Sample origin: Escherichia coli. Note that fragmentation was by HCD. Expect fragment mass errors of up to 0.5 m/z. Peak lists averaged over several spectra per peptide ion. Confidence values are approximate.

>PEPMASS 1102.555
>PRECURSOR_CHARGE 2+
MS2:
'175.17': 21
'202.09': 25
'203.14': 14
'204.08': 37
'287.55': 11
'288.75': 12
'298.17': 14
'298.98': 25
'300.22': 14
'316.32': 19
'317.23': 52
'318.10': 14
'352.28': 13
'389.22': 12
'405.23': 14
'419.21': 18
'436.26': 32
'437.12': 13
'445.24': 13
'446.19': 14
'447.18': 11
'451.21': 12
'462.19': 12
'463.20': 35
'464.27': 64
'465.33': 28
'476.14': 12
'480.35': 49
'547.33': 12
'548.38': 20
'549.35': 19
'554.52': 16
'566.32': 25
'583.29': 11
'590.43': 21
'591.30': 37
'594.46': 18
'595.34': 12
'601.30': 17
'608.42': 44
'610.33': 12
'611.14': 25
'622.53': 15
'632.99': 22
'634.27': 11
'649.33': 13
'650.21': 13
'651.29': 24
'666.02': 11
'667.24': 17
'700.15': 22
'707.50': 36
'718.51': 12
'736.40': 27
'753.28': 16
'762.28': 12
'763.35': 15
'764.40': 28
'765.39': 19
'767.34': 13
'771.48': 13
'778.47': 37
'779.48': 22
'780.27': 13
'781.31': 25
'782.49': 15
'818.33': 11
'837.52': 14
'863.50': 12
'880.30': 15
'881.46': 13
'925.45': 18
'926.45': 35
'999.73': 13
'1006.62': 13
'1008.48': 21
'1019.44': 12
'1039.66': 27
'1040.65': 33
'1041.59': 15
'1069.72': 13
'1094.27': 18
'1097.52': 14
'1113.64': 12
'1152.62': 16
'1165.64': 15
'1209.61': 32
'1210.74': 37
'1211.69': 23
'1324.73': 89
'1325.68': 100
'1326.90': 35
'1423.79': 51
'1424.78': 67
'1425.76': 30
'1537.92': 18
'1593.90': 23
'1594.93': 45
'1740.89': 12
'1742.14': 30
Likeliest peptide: NSNFFGLVDGLN(deam)FAVQYLGK
Probability correct: 0.90
Could also be: NSN(deam)FFGLVDGLNFAVQYLGK [0.05]
These differ only in where the modification sits.
Modifications: deamidation on N12
Molecular formula: C103H150N24O30
Theoretical neutral mass: 2203.0950 Da
Intensity explained: 39%
Bonds covered: 16 of 19
Protein match: Outer membrane porin F (ompF, P02931)
Protein positions: 163-182
Organism: Escherichia coli
Stretches of unproven order: N1-S2, G10-L11, G19-K20
Assigned peaks under the best match:
  202.09 b2
  204.08 y2
  298.17 b3-H2O
  316.32 b3
  317.23 y3
  445.24 b4-H2O
  446.19 b4-NH3
  463.20 b4
  480.35 y4
  590.43 y5-H2O
  608.42 y5
  610.33 b5
  649.33 b6-H2O
  667.24 b6
  707.50 y6
  763.35 b7-NH3
  778.47 y7
  779.48 y7 isotope
  925.45 y8
  1040.65 y9
  1041.59 y9 isotope
  1210.74 y11
  1211.69 y11 isotope
  1325.68 y12
  1424.78 y13
  1425.76 y13 isotope
  1537.92 y14
  1594.93 y15
  1742.14 y16